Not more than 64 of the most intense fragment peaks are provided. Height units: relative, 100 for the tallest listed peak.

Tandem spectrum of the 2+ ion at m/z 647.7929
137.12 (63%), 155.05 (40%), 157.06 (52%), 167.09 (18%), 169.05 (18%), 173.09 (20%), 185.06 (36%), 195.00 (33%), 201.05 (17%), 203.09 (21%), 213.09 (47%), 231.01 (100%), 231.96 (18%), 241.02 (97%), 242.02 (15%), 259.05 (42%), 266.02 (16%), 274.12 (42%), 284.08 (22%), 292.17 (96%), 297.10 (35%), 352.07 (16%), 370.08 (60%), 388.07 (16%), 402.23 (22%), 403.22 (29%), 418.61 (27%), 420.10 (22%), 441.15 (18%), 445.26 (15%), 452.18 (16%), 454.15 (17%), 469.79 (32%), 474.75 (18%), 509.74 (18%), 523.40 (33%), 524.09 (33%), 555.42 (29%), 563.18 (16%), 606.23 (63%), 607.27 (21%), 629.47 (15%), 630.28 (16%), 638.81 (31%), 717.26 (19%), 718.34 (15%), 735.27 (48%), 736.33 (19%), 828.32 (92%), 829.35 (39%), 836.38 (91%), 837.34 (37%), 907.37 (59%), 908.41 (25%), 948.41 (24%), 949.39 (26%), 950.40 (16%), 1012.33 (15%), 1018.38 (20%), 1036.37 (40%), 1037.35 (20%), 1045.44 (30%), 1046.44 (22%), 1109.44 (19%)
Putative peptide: EEEATEWQHK[Label:13C(6)15N(2)] - 99%
Modified residues: a heavy SILAC label on K10
Chemical formula: C49[13C]6H79N13[15N]2O21
Monoisotopic mass: 1293.5717 Da
Precursor error: -0.3 ppm
Cleavages seen: 8 of 9
From protein: Radixin (RDX, P35241)
Order taken from the database: none
Explained peaks: 137.12 y1-H2O, 155.05 y1, 231.01 a2, 241.02 b2-H2O, 259.05 b2, 274.12 y2-H2O, 292.17 y2, 370.08 b3-H2O, 388.07 b3, 402.23 y3-H2O, 403.22 y3-NH3, 418.61 y6^2, 420.10 y3, 441.15 b4-H2O, 454.15 y7^2, 606.23 y4, 607.27 y4 M+1, 638.81 precursor-H2O^2, 717.26 y5-H2O, 735.27 y5, 736.33 y5 M+1, 836.38 y6, 837.34 y6 M+1, 907.37 y7, 908.41 y7 M+1, 1018.38 y8-H2O, 1036.37 y8, 1037.35 y8 M+1

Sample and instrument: organism=Homo sapiens. Run on Orbitrap Fusion. The fragment scans are low resolution (about ±0.5 m/z).